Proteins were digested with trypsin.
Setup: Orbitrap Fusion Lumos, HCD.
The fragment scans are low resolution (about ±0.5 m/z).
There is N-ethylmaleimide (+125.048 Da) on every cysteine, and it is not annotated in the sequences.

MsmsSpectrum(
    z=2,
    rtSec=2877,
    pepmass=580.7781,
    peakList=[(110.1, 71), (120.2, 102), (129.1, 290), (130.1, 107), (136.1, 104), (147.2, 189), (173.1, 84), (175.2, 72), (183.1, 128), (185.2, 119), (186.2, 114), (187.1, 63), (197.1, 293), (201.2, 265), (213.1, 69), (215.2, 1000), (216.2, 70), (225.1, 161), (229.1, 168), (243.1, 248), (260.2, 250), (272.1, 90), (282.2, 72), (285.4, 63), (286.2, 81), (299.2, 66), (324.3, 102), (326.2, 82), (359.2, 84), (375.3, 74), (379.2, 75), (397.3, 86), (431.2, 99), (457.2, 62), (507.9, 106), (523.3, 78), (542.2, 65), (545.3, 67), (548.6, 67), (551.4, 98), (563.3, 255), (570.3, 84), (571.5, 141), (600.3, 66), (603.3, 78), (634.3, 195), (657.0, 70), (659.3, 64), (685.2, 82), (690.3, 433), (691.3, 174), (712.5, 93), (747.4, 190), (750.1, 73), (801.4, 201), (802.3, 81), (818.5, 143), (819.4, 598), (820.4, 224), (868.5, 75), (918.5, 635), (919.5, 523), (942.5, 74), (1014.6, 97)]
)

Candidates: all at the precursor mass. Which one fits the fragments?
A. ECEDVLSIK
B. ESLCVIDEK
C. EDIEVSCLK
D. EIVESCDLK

D; EIVESCDLK. Counting the matched b and y ions gives 3 for A, 4 for B, 3 for C and 9 for D.

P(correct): 0.99
Peak identities:
y1	147.2
y2	260.2
y3	375.3
y4	603.3
y5	690.3
y6	819.4
y7	918.5
b2	243.1
b8	1014.6
y1-H2O	129.1
y6-H2O	801.4
b2-H2O	225.1
a2	215.2
y5 iso1	691.3
y6 iso1	820.4